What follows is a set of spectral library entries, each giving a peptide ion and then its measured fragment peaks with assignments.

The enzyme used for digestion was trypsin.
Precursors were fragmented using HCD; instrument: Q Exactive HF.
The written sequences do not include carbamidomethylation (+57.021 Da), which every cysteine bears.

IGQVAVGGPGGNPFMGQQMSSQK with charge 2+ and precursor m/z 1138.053
101.071(0.177) <imm. Q>
129.102(0.210) <y1-H2O>
143.117(0.062) <a2>
169.060(0.074)
171.112(0.140) <b2>
186.086(0.133) <GQ internal>
224.205(0.156)
228.133(0.119) <QV internal>
239.104(0.107)
270.179(0.088) <VAV internal>
285.153(0.232) <GQV internal>
299.170(0.893) <b3>
311.170(0.107) <VGGP internal>
313.221(0.066)
325.187(0.069)
326.144(0.139) <PGGN internal>
353.216(0.095)
356.191(0.416) <GQVA internal>
358.243(0.071)
362.202(0.144) <y3>
370.207(0.072)
370.243(0.161) <a4>
398.238(0.220) <b4>
410.239(0.097)
423.157(0.070)
424.253(0.204)
427.263(0.070)
438.230(0.078)
440.187(0.070)
441.280(0.125) <a5>
449.233(0.285) <y4>
452.247(0.145) <b5-NH3>
452.281(0.069)
455.260(0.245)
469.273(0.290) <b5>
523.321(0.222)
540.347(0.080) <a6>
551.315(0.096) <b6-NH3>
568.342(0.194) <b6>
580.273(0.158) <y5>
637.366(0.082)
682.382(0.071) <b8>
691.303(0.094) <y6-NH3>
708.328(0.167) <y6>
820.348(0.070)
865.944(0.066)
889.471(0.191)
893.408(0.578) <y8>
1007.522(0.135) <b12>
1024.450(0.269) <y9>
1171.528(0.071) <y10>
1251.544(0.078) <y11-NH3>
1268.570(1.000) <y11>
1279.633(0.082)
1371.697(0.086)
1382.614(0.077) <y12>
1497.628(0.080)
1593.698(0.263) <y15>
1594.706(0.304) <y15 M+1>
1633.687(0.067) <y16-NH3>
1651.715(0.167)
1707.756(0.343) <y17>
1708.736(0.345)
1806.810(0.071) <y18>
Posterior probability: 0.99

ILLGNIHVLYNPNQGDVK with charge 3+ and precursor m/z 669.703
102.055(0.110)
110.071(0.305) <imm. H>
120.080(0.189)
129.102(0.384) <y1-H2O>
130.086(0.236) <y1-NH3>
136.075(0.298) <imm. Y>
141.102(0.102)
143.117(0.092)
147.112(0.354) <y1>
171.075(0.123)
173.128(0.090)
175.118(0.121)
183.149(0.098)
189.086(0.116)
199.070(0.176)
199.179(0.893) <a2>
200.138(0.168)
215.138(0.166)
217.081(0.076)
227.174(0.396) <b2>
237.133(0.102)
246.180(0.333) <y2>
267.115(0.125)
285.155(0.133) <LGN internal>
295.102(0.265)
313.112(0.627)
331.123(0.252)
372.174(0.098)
381.174(0.104)
393.247(0.172)
398.201(0.246)
406.158(0.081)
416.212(0.102)
418.227(0.078) <y4>
422.213(0.104) <GNIH internal>
426.196(0.366)
444.207(0.110)
464.212(0.118)
512.207(0.105) <PNQGD internal>
521.279(0.094)
522.291(0.199)
533.303(0.101)
535.297(0.167)
634.364(0.359)
648.328(0.086)
651.332(0.323)
692.353(0.112) <y12^2>
747.446(0.150)
757.380(0.322) <y7>
760.894(0.080)
764.415(0.954)
871.422(0.161) <y8>
890.968(0.198) <y16^2>
895.455(1.000)
905.452(0.084)
910.508(0.077)
1008.538(0.193)
1024.552(0.108)
1034.480(0.194) <y9>
1122.580(0.135)
1147.568(0.277) <y10>
1170.669(0.085)
1246.638(0.148) <y11>
1383.695(0.080) <y12>
Posterior probability: 0.99

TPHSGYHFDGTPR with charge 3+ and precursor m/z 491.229
110.072(1.000) <imm. H>
120.081(0.300) <imm. F>
136.076(0.063) <imm. Y>
153.103(0.037)
166.061(0.039)
171.113(0.086) <a2>
175.119(0.063) <y1>
181.098(0.039) <b2-H2O>
197.129(0.030)
199.108(0.059) <b2>
207.124(0.025) <PH-CO internal>
215.140(0.044)
225.098(0.097) <HS internal>
235.119(0.075) <PH internal>
255.145(0.100) <y2-NH3>
272.171(0.065) <y2>
274.131(0.032)
277.627(0.126)
282.120(0.020) <HSG internal>
291.624(0.095)
318.156(0.043) <b3-H2O>
340.151(0.022)
354.167(0.033)
367.672(0.036)
373.220(0.020) <y3>
386.215(0.036)
399.179(0.020)
399.211(0.053)
400.161(0.021) <HFD internal>
412.231(0.054) <y4-H2O>
415.201(0.113) <y7^2>
417.188(0.088)
419.191(0.097)
422.672(0.027)
425.195(0.251) <y11^3>
427.173(0.031)
430.241(0.352) <y4>
445.183(0.168) <HSGY internal>
457.546(0.048) <y12^3>
482.764(0.036)
501.240(0.023)
512.294(0.066)
525.243(0.037) <y9^2>
527.257(0.021) <y5-H2O>
542.237(0.021) <PHSGY internal>
545.268(0.334) <y5>
554.247(0.038)
559.754(0.030) <y10-H2O^2>
564.233(0.029)
568.760(0.256) <y10^2>
582.243(0.079)
611.363(0.039)
625.273(0.039) <b6-H2O>
628.285(0.061) <y11-H2O^2>
637.289(0.140) <y11^2>
643.282(0.031) <b6>
674.327(0.023) <y6-H2O>
692.336(0.351) <y6>
707.279(0.030)
740.404(0.050)
762.333(0.020) <b7-H2O>
829.397(0.064) <y7>
1049.481(0.049) <y9>
1136.512(0.062) <y10>
Posterior probability: 0.99

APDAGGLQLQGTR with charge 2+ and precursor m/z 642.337
102.055(0.080)
129.065(0.263)
129.101(0.485)
130.085(0.152)
131.081(0.097)
136.075(0.238)
141.101(0.404) <a2>
147.075(0.292)
147.112(0.197)
157.060(0.122)
159.075(0.099)
169.096(0.130) <b2>
171.075(0.085)
175.070(0.202)
175.118(0.188) <y1>
185.091(0.163)
197.127(0.234)
213.086(0.829)
214.080(0.264)
215.137(0.493)
225.122(0.099)
228.096(0.129)
242.185(0.101)
262.149(0.089)
266.112(0.093) <b3-H2O>
275.206(0.168)
284.122(0.790) <b3>
312.153(0.269)
315.128(0.121)
327.165(0.126) <a4>
333.138(0.081)
333.185(0.375) <y3>
341.143(0.089) <PDAG internal>
355.159(0.139) <b4>
388.289(0.096)
425.236(0.113)
432.253(0.089)
458.294(0.284)
461.243(0.199) <y4>
487.358(0.109)
496.248(0.388)
553.331(0.087)
574.327(0.278) <y5>
606.816(0.365) <y12^2>
609.332(0.269)
699.436(0.516)
700.438(0.691)
702.384(0.378) <y6>
710.381(0.358)
811.424(0.192)
815.470(0.173) <y7>
862.497(0.096)
863.500(0.328)
872.491(0.345) <y8>
925.469(0.190)
929.510(1.000) <y9>
949.526(0.102)
950.532(0.409)
1000.546(0.660) <y10>
1023.471(0.098)
1040.494(0.312)
1051.579(0.133)
1108.604(0.219)
1115.573(0.817) <y11>
Posterior probability: 0.99

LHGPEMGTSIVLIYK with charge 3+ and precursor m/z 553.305
104.053(0.254) <imm. M>
110.071(0.416) <imm. H>
113.071(0.079)
120.080(0.405)
127.086(0.196) <GP-CO internal>
129.102(0.565) <y1-H2O>
130.065(0.123)
130.086(0.420) <y1-NH3>
131.081(0.076)
136.075(0.473) <imm. Y>
141.065(0.077)
143.117(0.133)
147.112(0.621) <y1>
155.081(0.120) <GP internal>
159.091(0.153)
166.060(0.184)
171.076(0.082)
171.148(0.074)
173.128(0.521) <SI-CO internal>
175.118(0.164)
183.148(0.091)
185.164(0.282) <IV-CO internal>
199.179(0.134) <LI-CO internal>
201.122(0.199) <SI internal>
213.159(0.388) <IV internal>
223.154(0.204) <a2>
227.101(0.085) <PE internal>
227.174(0.128) <LI internal>
234.122(0.250)
249.158(0.089)
251.149(0.672) <b2>
284.122(0.205) <GPE internal>
292.164(0.138) <y2-H2O>
295.157(0.079)
300.190(0.179) <SIV internal>
308.170(0.110) <b3>
310.174(0.939) <y2>
326.242(0.283) <IVL internal>
395.263(0.080)
413.273(0.175) <SIVL internal>
421.180(0.074) <HGPE internal>
423.258(0.466) <y3>
423.697(0.083)
424.191(0.099)
432.704(0.117)
437.695(0.262)
446.699(0.167) <b9-H2O^2>
534.265(0.440) <b5>
536.341(0.516) <y4>
631.663(0.088)
635.409(1.000) <y5>
665.304(0.328) <b6>
722.324(0.273) <b7>
748.492(0.365) <y6>
805.361(0.144) <b8-H2O>
823.371(0.109) <b8>
835.525(0.284) <y7>
874.383(0.169)
892.391(0.344) <b9-H2O>
910.400(0.122) <b9>
975.579(0.138) <y9-H2O>
1005.472(0.160) <b10-H2O>
1104.539(0.096) <b11-H2O>
1106.617(0.092) <y10-H2O>
Posterior probability: 0.99